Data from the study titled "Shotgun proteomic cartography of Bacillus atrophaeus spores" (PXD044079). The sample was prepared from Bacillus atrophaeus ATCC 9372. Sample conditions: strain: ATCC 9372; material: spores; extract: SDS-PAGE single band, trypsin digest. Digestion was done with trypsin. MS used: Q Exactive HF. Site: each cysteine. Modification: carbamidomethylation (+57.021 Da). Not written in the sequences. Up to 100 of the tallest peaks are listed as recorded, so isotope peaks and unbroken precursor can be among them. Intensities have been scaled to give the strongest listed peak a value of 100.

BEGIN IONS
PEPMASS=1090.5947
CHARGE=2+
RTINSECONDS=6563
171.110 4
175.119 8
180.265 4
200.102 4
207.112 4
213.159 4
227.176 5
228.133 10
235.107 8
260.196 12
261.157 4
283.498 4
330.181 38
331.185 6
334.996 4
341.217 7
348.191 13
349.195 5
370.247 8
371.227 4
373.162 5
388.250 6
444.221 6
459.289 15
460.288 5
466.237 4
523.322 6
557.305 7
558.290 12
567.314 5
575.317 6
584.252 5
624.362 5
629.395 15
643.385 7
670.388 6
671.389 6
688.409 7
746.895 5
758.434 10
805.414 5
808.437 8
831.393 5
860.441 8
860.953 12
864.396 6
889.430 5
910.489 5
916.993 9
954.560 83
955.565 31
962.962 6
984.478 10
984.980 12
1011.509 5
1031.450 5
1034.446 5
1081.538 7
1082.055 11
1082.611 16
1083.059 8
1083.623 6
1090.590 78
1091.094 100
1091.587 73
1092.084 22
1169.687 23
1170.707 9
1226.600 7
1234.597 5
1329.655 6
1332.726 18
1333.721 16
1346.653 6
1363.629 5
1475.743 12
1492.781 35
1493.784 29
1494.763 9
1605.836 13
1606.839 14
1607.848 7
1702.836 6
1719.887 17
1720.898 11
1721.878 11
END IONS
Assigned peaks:
internal GL	171.11
internal AQ	200.10
a2	207.11
internal IL	227.18
internal LN	228.13
b2	235.11
y2	260.20
b3-H2O	330.18
b3-H2O iso1	331.19
internal ILN	341.22
b3	348.19
b3 iso1	349.20
y3-NH3	371.23
y3	388.25
y4	459.29
y4 iso1	460.29
b5-H2O	557.31
b5-NH3	558.29
internal PVEGLA	567.31
b5	575.32
y6	629.40
b6-H2O	670.39
b6	688.41
y13++	746.90
y7	758.43
b7-NH3	831.39
y15++	860.44
y16++	916.99
y9	954.56
y9 iso1	955.57
b8	1011.51
prec-NH3++	1082.06
prec++	1090.59
prec++ iso1	1091.09
prec++ iso2	1091.59
prec++ iso3	1092.08
y11	1169.69
b10	1226.60
y12	1332.73
y12 iso1	1333.72
y13-NH3	1475.74
y13	1492.78
y13 iso1	1493.78
y14	1605.84
y14 iso1	1606.84
y14 iso2	1607.85
y15	1719.89
y15 iso1	1720.90
b15	1721.88
Shortlist:
  FSILNLCYSKPVEGLAQIK (99%)
Mods: only the fixed ones
Monoisotopic mass: 2179.1711 Da
Bonds covered: 13 of 18
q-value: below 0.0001
Organism: Bacillus atrophaeus
Stretches of unproven order: F1-S2, S9-K10, P11-V12, G14-L15, I18-K19